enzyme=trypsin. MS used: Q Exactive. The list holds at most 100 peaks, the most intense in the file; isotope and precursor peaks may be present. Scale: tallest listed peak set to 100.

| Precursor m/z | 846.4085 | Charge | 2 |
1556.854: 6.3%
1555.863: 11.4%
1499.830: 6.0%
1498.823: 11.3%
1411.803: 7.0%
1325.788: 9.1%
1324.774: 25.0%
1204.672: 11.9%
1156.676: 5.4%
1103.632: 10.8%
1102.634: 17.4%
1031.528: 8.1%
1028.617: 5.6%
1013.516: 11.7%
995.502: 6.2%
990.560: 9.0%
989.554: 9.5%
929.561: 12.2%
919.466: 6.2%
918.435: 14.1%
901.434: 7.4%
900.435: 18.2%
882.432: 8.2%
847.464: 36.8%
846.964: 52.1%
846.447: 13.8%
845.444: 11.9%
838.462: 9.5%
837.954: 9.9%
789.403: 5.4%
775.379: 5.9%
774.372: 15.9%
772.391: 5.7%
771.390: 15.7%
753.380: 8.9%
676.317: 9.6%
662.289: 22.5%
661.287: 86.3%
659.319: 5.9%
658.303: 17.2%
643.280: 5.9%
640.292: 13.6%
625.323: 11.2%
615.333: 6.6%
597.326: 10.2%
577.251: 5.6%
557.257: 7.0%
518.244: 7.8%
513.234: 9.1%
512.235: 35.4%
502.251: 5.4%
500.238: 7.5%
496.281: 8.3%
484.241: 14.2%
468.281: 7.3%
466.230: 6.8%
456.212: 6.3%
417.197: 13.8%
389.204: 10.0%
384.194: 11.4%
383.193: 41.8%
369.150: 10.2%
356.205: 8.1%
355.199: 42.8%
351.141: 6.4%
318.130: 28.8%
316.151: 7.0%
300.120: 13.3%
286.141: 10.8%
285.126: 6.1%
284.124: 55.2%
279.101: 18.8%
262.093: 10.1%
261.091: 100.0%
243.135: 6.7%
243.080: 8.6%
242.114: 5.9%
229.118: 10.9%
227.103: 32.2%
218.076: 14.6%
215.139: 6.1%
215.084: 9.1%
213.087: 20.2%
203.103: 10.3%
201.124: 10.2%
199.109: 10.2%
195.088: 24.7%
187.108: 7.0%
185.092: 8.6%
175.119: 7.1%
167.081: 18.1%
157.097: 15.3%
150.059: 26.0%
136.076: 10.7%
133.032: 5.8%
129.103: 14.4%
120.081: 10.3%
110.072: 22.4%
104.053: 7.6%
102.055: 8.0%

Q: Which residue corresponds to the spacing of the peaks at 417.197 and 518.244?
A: The residue matching the gap of 101.047 is threonine (T), residue mass 101.048.

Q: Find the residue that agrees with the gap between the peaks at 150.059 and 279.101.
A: The two peaks differ by 129.042; this matches glutamate (E), residue mass 129.043.

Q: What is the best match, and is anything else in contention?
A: TTDVTGTIELPEGVEM
Confidence: 99%

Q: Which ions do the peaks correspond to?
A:
  102.06 immonium E
  104.05 immonium M
  150.06 y1
  185.09 b2-H2O
  203.10 b2
  261.09 y2-H2O
  262.09 y2-H2O iso1
  279.10 y2
  284.12 internal PEG
  285.13 internal PEG iso1
  286.14 internal EGV
  300.12 b3-H2O
  316.15 internal TDV
  318.13 b3
  383.19 internal PEGV
  384.19 internal PEGV iso1
  389.20 a4
  417.20 b4
  500.24 b5-H2O
  512.24 internal PEGVE
  513.23 internal PEGVE iso1
  518.24 b5
  557.26 b6-H2O
  643.28 y6-H2O
  658.30 b7-H2O
  661.29 y6
  662.29 y6 iso1
  676.32 b7
  771.39 b8-H2O
  772.39 b8-H2O iso1
  774.37 y7
  775.38 y7 iso1
  789.40 b8
  900.44 b9-H2O
  901.43 b9-H2O iso1
  918.44 b9
  1013.52 b10-H2O
  1031.53 b10

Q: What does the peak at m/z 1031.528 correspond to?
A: The ion b10 accounts for m/z 1031.528: the first 10 residues (TTDVTGTIEL), charge 1+.

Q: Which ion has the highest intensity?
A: m/z: 261.091 | Ion: y2-H2O | Description: the last 2 residues (EM), charge 1+ after loss of water